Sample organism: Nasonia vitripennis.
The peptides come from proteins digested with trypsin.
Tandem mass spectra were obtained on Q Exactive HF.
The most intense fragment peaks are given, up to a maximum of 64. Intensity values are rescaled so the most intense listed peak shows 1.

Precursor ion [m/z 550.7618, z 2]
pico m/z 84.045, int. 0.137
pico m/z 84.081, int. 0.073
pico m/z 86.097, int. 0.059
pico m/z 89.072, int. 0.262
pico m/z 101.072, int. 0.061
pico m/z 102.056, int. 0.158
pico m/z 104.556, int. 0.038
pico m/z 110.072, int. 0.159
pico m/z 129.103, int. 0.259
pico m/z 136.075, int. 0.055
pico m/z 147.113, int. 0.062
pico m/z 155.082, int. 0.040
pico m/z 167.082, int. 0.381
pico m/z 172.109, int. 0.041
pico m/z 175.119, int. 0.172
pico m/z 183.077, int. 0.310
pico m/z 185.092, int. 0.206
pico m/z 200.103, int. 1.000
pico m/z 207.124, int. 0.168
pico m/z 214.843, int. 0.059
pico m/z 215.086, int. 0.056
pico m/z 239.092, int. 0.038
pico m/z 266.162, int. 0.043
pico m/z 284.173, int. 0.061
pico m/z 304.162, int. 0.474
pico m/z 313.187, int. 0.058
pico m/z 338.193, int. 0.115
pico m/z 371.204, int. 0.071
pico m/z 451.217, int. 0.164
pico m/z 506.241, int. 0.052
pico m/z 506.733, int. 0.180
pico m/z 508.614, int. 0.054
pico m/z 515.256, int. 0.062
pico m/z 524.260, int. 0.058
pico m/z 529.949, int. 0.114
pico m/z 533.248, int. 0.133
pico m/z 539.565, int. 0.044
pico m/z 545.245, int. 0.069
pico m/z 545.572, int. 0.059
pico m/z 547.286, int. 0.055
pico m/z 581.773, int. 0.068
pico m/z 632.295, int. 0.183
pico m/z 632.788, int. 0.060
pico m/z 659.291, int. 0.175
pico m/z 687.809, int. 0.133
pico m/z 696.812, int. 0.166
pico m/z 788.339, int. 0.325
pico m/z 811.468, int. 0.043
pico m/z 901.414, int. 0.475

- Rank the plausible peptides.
  AQIEC(+57.02)QSHK (confidence 99%)

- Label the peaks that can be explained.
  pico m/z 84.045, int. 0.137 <immonium E-18>
pico m/z 84.081, int. 0.073 <immonium K-17>
pico m/z 86.097, int. 0.059 <immonium L/I>
pico m/z 89.072, int. 0.262 <n/a>
pico m/z 101.072, int. 0.061 <immonium Q>
pico m/z 102.056, int. 0.158 <immonium E>
pico m/z 104.556, int. 0.038 <n/a>
pico m/z 110.072, int. 0.159 <immonium H>
pico m/z 129.103, int. 0.259 <y1-18>
pico m/z 136.075, int. 0.055 <n/a>
pico m/z 147.113, int. 0.062 <y1>
pico m/z 155.082, int. 0.040 <n/a>
pico m/z 167.082, int. 0.381 <n/a>
pico m/z 172.109, int. 0.041 <a2>
pico m/z 175.119, int. 0.172 <n/a>
pico m/z 183.077, int. 0.310 <b2-17>
pico m/z 185.092, int. 0.206 <n/a>
pico m/z 200.103, int. 1.000 <b2>
pico m/z 207.124, int. 0.168 <n/a>
pico m/z 214.843, int. 0.059 <n/a>
pico m/z 215.086, int. 0.056 <n/a>
pico m/z 239.092, int. 0.038 <n/a>
pico m/z 266.162, int. 0.043 <y2-18>
pico m/z 284.173, int. 0.061 <y2>
pico m/z 304.162, int. 0.474 <n/a>
pico m/z 313.187, int. 0.058 <b3>
pico m/z 338.193, int. 0.115 <n/a>
pico m/z 371.204, int. 0.071 <y3>
pico m/z 451.217, int. 0.164 <y7^2>
pico m/z 506.241, int. 0.052 <y8-18^2>
pico m/z 506.733, int. 0.180 <y8-17^2>
pico m/z 508.614, int. 0.054 <n/a>
pico m/z 515.256, int. 0.062 <n/a>
pico m/z 524.260, int. 0.058 <n/a>
pico m/z 529.949, int. 0.114 <n/a>
pico m/z 533.248, int. 0.133 <n/a>
pico m/z 539.565, int. 0.044 <n/a>
pico m/z 545.245, int. 0.069 <n/a>
pico m/z 545.572, int. 0.059 <n/a>
pico m/z 547.286, int. 0.055 <n/a>
pico m/z 581.773, int. 0.068 <n/a>
pico m/z 632.295, int. 0.183 <n/a>
pico m/z 632.788, int. 0.060 <n/a>
pico m/z 659.291, int. 0.175 <y5>
pico m/z 687.809, int. 0.133 <n/a>
pico m/z 696.812, int. 0.166 <n/a>
pico m/z 788.339, int. 0.325 <y6>
pico m/z 811.468, int. 0.043 <n/a>
pico m/z 901.414, int. 0.475 <y7>

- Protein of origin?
  Proteasome subunit alpha type (100116414, A0A7M7LJ13), residues 88 to 96.

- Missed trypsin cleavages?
  No missed sites.

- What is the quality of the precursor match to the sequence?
  From the calculated m/z, 550.7613, an error of +0.9 ppm follows.